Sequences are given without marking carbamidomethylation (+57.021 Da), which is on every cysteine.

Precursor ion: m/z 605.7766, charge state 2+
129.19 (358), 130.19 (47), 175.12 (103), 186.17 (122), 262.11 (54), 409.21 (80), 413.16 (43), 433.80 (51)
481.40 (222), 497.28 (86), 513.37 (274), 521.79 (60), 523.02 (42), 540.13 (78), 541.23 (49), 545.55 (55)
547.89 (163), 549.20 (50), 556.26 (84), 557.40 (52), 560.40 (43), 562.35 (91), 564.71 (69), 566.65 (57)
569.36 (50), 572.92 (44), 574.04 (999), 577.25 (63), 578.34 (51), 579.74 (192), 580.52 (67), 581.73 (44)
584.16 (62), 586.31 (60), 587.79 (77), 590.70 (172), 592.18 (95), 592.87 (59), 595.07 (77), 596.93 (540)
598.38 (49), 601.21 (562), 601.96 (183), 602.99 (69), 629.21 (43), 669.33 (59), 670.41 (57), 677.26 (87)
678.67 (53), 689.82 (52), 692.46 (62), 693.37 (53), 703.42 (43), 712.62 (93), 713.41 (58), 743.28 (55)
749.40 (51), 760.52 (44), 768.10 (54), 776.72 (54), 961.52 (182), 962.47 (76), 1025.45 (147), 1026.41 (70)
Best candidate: GKGGSM[Oxidation]HMFSR
Reliability: low, 60%
Competing matches: GKGGSMHM[Oxidation]FSR - low, 40%
Taxon: Methylorubrum extorquens
Precursor neutral mass: 1209.539 Da
Fragment ions, assuming the first: {"596.93": "precursor-H2O++", "513.37": "y9++", "1025.45": "y9", "186.17": "b2", "175.12": "y1", "677.26": "y5", "409.21": "y3", "540.13": "y4", "1026.41": "y9 isotope", "577.25": "y10++", "262.11": "y2"}

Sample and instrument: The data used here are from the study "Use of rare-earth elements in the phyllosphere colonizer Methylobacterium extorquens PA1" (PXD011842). The sample originates from Methylorubrum extorquens PA1. Experimental condition: strain: PA1; material: bacterial cells; setting: in planta (Arabidopsis thaliana phyllosphere). The proteins had been digested by trypsin. Fragmentation was carried out by HCD, with Orbitrap Fusion as the instrument. Fragment masses are of low resolution, good to about 0.5 m/z.